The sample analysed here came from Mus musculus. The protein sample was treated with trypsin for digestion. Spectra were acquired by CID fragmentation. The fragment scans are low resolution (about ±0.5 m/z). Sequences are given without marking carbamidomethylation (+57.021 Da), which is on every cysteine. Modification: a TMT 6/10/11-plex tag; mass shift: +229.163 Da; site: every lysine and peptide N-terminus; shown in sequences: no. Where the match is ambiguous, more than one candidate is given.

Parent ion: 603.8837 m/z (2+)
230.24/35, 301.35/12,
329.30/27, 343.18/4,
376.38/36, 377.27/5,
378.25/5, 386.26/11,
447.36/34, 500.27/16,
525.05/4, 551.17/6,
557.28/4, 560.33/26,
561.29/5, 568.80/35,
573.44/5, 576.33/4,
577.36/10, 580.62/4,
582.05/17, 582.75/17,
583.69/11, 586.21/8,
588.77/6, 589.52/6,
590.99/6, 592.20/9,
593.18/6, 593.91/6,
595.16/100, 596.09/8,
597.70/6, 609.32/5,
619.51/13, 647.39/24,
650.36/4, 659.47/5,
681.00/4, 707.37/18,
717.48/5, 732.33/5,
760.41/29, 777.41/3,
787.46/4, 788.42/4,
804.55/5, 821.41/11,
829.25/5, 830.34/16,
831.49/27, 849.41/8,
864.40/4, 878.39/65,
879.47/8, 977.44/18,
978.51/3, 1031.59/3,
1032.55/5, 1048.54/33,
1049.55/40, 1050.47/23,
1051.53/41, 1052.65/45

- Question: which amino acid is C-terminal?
  K, that is, lysine.

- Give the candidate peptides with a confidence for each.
  VGNFLAK (0.99)

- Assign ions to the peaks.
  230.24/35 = unknown, 301.35/12 = a1,
329.30/27 = b1, 343.18/4 = unknown,
376.38/36 = y1, 377.27/5 = y1 13C,
378.25/5 = unknown, 386.26/11 = b2,
447.36/34 = y2, 500.27/16 = b3,
525.05/4 = unknown, 551.17/6 = unknown,
557.28/4 = unknown, 560.33/26 = y3,
561.29/5 = y3 13C, 568.80/35 = unknown,
573.44/5 = unknown, 576.33/4 = unknown,
577.36/10 = unknown, 580.62/4 = unknown,
582.05/17 = unknown, 582.75/17 = unknown,
583.69/11 = unknown, 586.21/8 = unknown,
588.77/6 = unknown, 589.52/6 = unknown,
590.99/6 = unknown, 592.20/9 = unknown,
593.18/6 = unknown, 593.91/6 = unknown,
595.16/100 = prec-H2O^2+, 596.09/8 = unknown,
597.70/6 = unknown, 609.32/5 = unknown,
619.51/13 = unknown, 647.39/24 = b4,
650.36/4 = unknown, 659.47/5 = unknown,
681.00/4 = unknown, 707.37/18 = y4,
717.48/5 = unknown, 732.33/5 = unknown,
760.41/29 = b5, 777.41/3 = unknown,
787.46/4 = unknown, 788.42/4 = unknown,
804.55/5 = y5-NH3, 821.41/11 = y5,
829.25/5 = unknown, 830.34/16 = unknown,
831.49/27 = b6, 849.41/8 = unknown,
864.40/4 = unknown, 878.39/65 = y6,
879.47/8 = y6 13C, 977.44/18 = unknown,
978.51/3 = unknown, 1031.59/3 = unknown,
1032.55/5 = unknown, 1048.54/33 = unknown,
1049.55/40 = unknown, 1050.47/23 = unknown,
1051.53/41 = unknown, 1052.65/45 = unknown

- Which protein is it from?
  WD repeat-containing protein 81 (Wdr81, Q5ND34), residues 733 to 739.

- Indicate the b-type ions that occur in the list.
  b1, b2, b3, b4, b5 and b6.

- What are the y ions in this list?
  y1, y2, y3, y4, y5 and y6.